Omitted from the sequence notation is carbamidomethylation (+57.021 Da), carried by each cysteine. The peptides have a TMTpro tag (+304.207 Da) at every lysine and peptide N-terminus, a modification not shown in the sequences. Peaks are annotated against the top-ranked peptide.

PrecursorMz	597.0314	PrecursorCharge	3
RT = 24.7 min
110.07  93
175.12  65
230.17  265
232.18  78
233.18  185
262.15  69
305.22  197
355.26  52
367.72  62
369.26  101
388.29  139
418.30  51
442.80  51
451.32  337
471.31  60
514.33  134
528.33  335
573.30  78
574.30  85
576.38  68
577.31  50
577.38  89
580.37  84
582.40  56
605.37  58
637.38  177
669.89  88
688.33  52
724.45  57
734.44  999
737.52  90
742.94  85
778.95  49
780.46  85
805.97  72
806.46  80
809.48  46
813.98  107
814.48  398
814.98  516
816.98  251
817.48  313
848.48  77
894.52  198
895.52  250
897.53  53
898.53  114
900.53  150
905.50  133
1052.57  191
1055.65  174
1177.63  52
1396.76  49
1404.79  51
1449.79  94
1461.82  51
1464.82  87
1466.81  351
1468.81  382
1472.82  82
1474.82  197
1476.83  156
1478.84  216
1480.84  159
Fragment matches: 451.32 is y1 +K; 580.37 is y2 +E; 637.38 is y3 +G; 734.44 is y4 +P; 367.72 is y4++; 848.48 is y5 +N; 905.50 is y6 +G; 1052.57 is y7 +F; 737.52 is b1 +K; 369.26 is b1++; 442.80 is b2++ +F; 471.31 is b3++ +G; 1055.65 is b4 +N; 528.33 is b4++; 605.37 is b6++ +PG; 669.89 is b7++ +E; 305.22 is cleaved tag
Candidates, best first:
1. KFGNPGEK 99%
Modified residues: only the fixed ones
Monoisotopic mass: 1788.0716 Da
Cleavages seen: 7 of 7
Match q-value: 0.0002
Source protein: Probable ATP-dependent RNA helicase DDX5 (DDX5, P17844)
Position in protein: 33-40
Neutral mass: 1788.072 Da
Order taken from the database: none

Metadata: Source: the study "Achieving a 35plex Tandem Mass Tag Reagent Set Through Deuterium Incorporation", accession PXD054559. The sample derives from Homo sapiens. Enzyme: trypsin. MS2 fragmentation method: HCD.